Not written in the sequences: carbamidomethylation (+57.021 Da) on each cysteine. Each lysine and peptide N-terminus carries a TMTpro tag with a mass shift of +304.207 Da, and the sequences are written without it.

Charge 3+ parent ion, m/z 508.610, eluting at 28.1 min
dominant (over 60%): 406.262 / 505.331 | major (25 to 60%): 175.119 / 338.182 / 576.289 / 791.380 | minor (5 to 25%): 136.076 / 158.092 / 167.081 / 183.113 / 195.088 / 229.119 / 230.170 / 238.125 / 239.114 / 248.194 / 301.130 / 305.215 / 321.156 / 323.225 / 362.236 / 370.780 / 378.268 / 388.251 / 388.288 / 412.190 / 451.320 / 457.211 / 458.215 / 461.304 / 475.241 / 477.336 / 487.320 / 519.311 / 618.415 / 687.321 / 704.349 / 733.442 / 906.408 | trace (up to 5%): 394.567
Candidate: TVIDSQTHYR - 99%
Modifications: only the fixed ones; Share of listed intensity explained: 79%; Bonds covered: 9 of 9; Source protein: Transmembrane emp24 domain-containing protein 3 (Tmed3, Q78IS1); Protein positions: 157-166; Order not shown by the fragments: none
Ions assigned: imm(Y) at 136.076, y1-NH3 at 158.092, y1 at 175.119, internal ID at 229.119, y3++ at 238.125, internal TH at 239.114, internal HY at 301.130, cleaved tag at 305.215, y2-NH3 at 321.156, y2 at 338.182, a1 at 378.268, b1 at 406.262, y3-NH3 at 458.215, y3 at 475.241, a2 at 477.336, b2-H2O at 487.320, b2 at 505.331, y4 at 576.289, b3 at 618.415, y5-NH3 at 687.321, y5 at 704.349, b4 at 733.442, y6 at 791.380, y7 at 906.408

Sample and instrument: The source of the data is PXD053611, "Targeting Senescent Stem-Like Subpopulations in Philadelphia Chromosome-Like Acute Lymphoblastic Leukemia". The sample was taken from Mus musculus. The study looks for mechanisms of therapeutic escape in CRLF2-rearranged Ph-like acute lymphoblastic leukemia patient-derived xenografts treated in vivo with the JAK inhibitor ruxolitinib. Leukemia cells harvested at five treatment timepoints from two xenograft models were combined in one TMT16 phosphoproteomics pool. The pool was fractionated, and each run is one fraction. Cells were lysed, digested, desalted and labelled with TMT16, then pooled. The pool was separated by high-pH HPLC into 40 fractions concatenated to 20. Phosphopeptides were enriched with TiO2 and analysed on a Q Exactive HF. Experimental condition: run type: fraction series; material: leukemia cells from xenograft; health: CRLF2-rearranged Ph-like B-cell acute lymphoblastic leukemia; treatment: ruxolitinib in vivo; extract: TiO2 phosphopeptide enrichment; mixed channels: ruxolitinib 0, 3, 7, 28, 56 days in two xenograft models; fraction: 12. Proteins were subjected to digestion with trypsin. Data were collected with HCD fragmentation on Q Exactive HF.